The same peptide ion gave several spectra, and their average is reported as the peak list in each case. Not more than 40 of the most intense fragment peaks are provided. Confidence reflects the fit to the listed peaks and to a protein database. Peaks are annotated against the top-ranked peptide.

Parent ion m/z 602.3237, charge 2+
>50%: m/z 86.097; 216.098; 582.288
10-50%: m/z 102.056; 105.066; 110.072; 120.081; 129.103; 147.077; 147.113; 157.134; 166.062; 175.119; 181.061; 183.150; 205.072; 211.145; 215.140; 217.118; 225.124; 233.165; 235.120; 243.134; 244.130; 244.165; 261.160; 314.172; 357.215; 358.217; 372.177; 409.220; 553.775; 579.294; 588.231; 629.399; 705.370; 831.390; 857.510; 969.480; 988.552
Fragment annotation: 147.113 -> y(1) +K, 629.399 -> y(7), 857.510 -> y(9) +DI, 988.552 -> y(10) +M, 216.098 -> b(2) +SQ, 129.103 -> y(1)-H2O, 969.480 -> b(10)-NH3, 86.097 -> immonium L/I
Best match: SQMDIGGAILAK
Probability: 90%
Modified residues: none
Intensity explained: 28%
Residues the ladder does not order: S1-Q2, D4-I5, G6-A11

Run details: The sample is from Escherichia coli. MS2 fragmentation method: HCD.